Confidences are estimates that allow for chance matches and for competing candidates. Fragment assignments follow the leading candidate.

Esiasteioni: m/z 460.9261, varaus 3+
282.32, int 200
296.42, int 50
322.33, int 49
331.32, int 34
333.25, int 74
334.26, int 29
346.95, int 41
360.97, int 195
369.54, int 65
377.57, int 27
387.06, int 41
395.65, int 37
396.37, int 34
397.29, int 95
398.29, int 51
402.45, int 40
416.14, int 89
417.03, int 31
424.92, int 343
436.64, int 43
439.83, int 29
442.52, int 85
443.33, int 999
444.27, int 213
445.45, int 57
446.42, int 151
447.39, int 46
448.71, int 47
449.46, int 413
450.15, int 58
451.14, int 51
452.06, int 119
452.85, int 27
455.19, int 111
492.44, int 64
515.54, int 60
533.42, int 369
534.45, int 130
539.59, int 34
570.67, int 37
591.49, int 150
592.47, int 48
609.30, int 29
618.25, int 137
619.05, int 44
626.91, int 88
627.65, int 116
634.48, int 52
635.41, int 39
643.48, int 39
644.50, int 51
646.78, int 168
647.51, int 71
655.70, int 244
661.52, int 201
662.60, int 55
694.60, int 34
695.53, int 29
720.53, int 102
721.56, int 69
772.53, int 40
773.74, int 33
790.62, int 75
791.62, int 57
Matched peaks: 333.25 (y2 +WK), 446.42 (y3 +L), 533.42 (y4 +S), 661.52 (y5 +Q), 790.62 (y6 +E), 626.91 (y10++), 655.70 (y11++ +G), 492.44 (b5), 591.49 (b6 +V), 720.53 (b7 +E), 360.97 (b7++), 424.92 (b8++ +Q), 643.48 (y5-H2O), 644.50 (y5-NH3), 618.25 (b11++ or y10-H2O++), 455.19 (parent-H2O+++), 447.39 (y3 isotope), 534.45 (y4 isotope), 592.47 (b6 isotope), 662.60 (y5 isotope)
Proposed peptide: AGLHIVEQSLWK
How sure: 99%
Chemical formula: C64H101N17O17
Calculated monoisotopic mass: 1379.7561 Da
Matched intensity: 40%
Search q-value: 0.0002
Measured neutral mass: 1379.756 Da

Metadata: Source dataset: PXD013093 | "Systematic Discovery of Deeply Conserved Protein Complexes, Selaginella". The specimen is from Selaginella moellendorffii. Conditions of this sample: run type: fraction series; material: green tissue; extract: native protein extract, size exclusion chromatography; fraction: SEC fraction 06. The enzyme used for digestion was trypsin. For these measurements the instrument was Orbitrap Fusion Lumos. Expect fragment mass errors of up to 0.5 m/z.